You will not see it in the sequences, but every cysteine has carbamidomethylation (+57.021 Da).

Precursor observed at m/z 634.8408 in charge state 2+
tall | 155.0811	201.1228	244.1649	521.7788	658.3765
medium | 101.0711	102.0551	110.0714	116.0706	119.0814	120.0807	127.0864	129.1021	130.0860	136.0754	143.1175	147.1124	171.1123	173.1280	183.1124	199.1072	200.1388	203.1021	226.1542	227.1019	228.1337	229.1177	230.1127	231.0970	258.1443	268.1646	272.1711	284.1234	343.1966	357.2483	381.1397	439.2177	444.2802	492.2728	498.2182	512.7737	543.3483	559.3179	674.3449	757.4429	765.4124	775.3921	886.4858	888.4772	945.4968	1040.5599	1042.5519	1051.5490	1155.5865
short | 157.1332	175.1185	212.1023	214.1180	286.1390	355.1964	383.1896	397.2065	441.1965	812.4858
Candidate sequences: {"IDGPEVDVSLPK": 0.99}
Chemical formula: C56H93N13O20
Theoretical neutral mass: 1267.6660 Da
Error: +0.8 ppm
Explained intensity: 43%
Cleavages seen: 11 of 11
Protein: AHNAK nucleoprotein (AHNAK, A0A671VWS5)
Measured neutral mass: 1267.667 Da
Residues whose order the peaks leave open: none
Ion assignments:
147.1124  y1
244.1649  y2
357.2483  y3
444.2802  y4
543.3483  y5
658.3765  y6
757.4429  y7
886.4858  y8
492.2728  y9^2+
1040.5599  y10
1155.5865  y11
229.1177  b2
286.1390  b3
383.1896  b4
129.1021  y1-H2O
130.0860  y1-NH3
226.1542  y2-H2O
201.1228  a2
258.1443  a3
355.1964  a4
284.1234  internal-GPE
441.1965  internal-PEVD
102.0551  E immonium
Another precursor seems to contribute: DIPGLTDSTVPR, 2+, precursor 635.84. Ions: y1 175.1185, y2 272.1711, y5 559.3179, y6 674.3449, y7 775.3921, y8 888.4772, y9 945.4968, y10 1042.5519

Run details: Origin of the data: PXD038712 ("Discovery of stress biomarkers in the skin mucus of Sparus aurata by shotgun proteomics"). The sample is from Sparus aurata. The sample: material: skin mucus; treatment: hypoxia. Proteins were proteolysed with trypsin. Measured on Q Exactive.